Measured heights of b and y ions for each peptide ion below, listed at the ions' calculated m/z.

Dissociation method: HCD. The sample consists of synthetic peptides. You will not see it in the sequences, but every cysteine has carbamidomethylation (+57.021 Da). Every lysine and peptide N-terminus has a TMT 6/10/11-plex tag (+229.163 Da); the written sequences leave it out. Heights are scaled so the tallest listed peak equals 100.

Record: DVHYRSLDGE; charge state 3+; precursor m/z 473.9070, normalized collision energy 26
```
148.060 55 [y(1)];
205.082 36 [y(2)];
291.166 42 [b(3)²⁺];
320.109 8 [y(3)];
345.197 90 [b(1)];
372.698 6 [b(4)²⁺];
444.266 37 [b(2)];
450.748 6 [b(5)²⁺];
488.728 15 [y(8)²⁺];
494.264 7 [b(6)²⁺];
538.262 37 [y(9)²⁺];
550.806 19 [b(7)²⁺];
581.324 9 [b(3)];
608.320 92 [b(8)²⁺];
636.830 100 [b(9)²⁺];
676.326 9 [y(6)];
744.388 3 [b(4)];
839.389 29 [y(7)]
```

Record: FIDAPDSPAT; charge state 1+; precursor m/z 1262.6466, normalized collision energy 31
```
288.155 5 [y(3)];
375.187 2 [y(4)];
377.239 21 [b(1)];
490.323 14 [b(2)];
587.267 6 [y(6)];
605.350 100 [b(3)];
658.304 2 [y(7)];
676.387 39 [b(4)];
773.440 2 [b(5)];
888.466 28 [b(6)];
975.498 11 [b(7)];
1072.551 1 [b(8)];
1143.588 3 [b(9)]
```

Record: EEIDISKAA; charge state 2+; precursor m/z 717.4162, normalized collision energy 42
```
359.213 32 [b(1)];
488.255 53 [b(2)];
518.350 12 [y(3)];
601.339 13 [b(3)];
605.382 31 [y(4)];
637.374 10 [b(7)²⁺];
672.892 5 [b(8)²⁺];
716.366 100 [b(4)];
718.466 25 [y(5)];
829.450 20 [b(5)];
833.493 12 [y(6)];
916.482 12 [b(6)];
946.577 7 [y(7)];
1075.620 7 [y(8)]
```

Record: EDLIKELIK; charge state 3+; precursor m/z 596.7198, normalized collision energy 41
```
359.213 22 [b(1)];
376.276 65 [y(1)];
474.240 100 [b(2)];
489.360 34 [y(2)];
529.337 16 [b(5)²⁺];
544.876 17 [y(5)²⁺];
587.324 47 [b(3)];
593.858 52 [b(6)²⁺];
601.418 13 [y(6)²⁺];
602.444 33 [y(3)];
650.400 35 [b(7)²⁺];
657.960 32 [y(7)²⁺];
700.408 33 [b(4)];
706.942 17 [b(8)²⁺];
715.473 12 [y(8)²⁺];
731.486 30 [y(4)];
1057.666 2 [b(5)];
1088.744 6 [y(5)];
1186.708 5 [b(6)];
1201.828 1 [y(6)];
1299.792 2 [b(7)]
```

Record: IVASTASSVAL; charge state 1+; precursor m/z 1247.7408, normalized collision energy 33
```
203.139 2 [y(2)];
343.254 89 [b(1)];
442.323 100 [b(2)];
513.360 89 [b(3)];
600.392 68 [b(4)];
701.440 68 [b(5)];
772.477 77 [b(6)];
859.509 72 [b(7)];
946.541 70 [b(8)];
1045.609 43 [b(9)];
1116.646 48 [b(10)]
```

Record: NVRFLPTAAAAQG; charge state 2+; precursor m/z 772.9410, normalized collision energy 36
```
204.098 19 [y(2)];
275.135 6 [y(3)];
344.213 4 [b(1)];
443.282 2 [b(2)];
478.798 4 [b(6)²⁺];
529.321 15 [b(7)²⁺];
564.840 48 [b(8)²⁺];
599.383 6 [b(3)];
600.359 100 [b(9)²⁺];
635.877 74 [b(10)²⁺];
671.396 23 [b(11)²⁺];
735.425 11 [b(12)²⁺];
746.451 4 [b(4)];
859.535 8 [b(5)];
1057.636 5 [b(7)];
1128.673 6 [b(8)];
1199.710 10 [b(9)];
1201.669 3 [y(12)];
1270.747 7 [b(10)];
1341.784 5 [b(11)]
```

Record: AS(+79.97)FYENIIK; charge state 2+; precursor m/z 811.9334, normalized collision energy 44
```
301.207 64 [b(1)];
376.276 100 [y(1)];
468.206 4 [b(2)];
489.360 44 [y(2)];
602.444 14 [y(3)];
716.487 18 [y(4)];
845.529 8 [y(5)];
1155.661 3 [y(7)]
```

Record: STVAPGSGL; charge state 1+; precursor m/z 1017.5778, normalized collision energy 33
```
276.155 1 [y(3)];
317.202 7 [b(1)];
418.250 25 [b(2)];
430.230 22 [y(5)];
501.267 9 [y(6)];
517.318 62 [b(3)];
588.355 100 [b(4)];
685.408 2 [b(5)];
742.430 4 [b(6)];
829.462 5 [b(7)];
886.483 3 [b(8)]
```

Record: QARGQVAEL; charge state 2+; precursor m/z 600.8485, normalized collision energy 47
```
132.102 25 [y(1)];
261.145 1 [y(2)];
321.698 25 [b(4)²⁺];
358.229 100 [b(1)];
385.727 42 [b(5)²⁺];
429.266 32 [b(2)];
431.250 4 [y(4)];
435.261 18 [b(6)²⁺];
470.780 11 [b(7)²⁺];
535.301 5 [b(8)²⁺];
642.388 44 [b(4)];
770.447 13 [b(5)];
869.515 4 [b(6)];
940.553 2 [b(7)]
```

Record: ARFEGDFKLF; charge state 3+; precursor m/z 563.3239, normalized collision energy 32
```
166.086 8 [y(1)];
229.158 7 [b(2)²⁺];
279.170 8 [y(2)];
302.692 1 [b(3)²⁺];
367.213 18 [b(4)²⁺];
395.724 2 [b(5)²⁺];
453.238 100 [b(6)²⁺];
526.772 5 [b(7)²⁺];
636.428 13 [y(3)];
694.382 1 [y(9)²⁺];
705.401 9 [b(8)²⁺];
761.943 4 [b(9)²⁺];
783.497 41 [y(4)];
790.441 1 [b(5)];
898.524 2 [y(5)];
905.468 6 [b(6)];
955.545 9 [y(6)];
1052.536 2 [b(7)];
1084.588 2 [y(7)];
1231.656 2 [y(8)]
```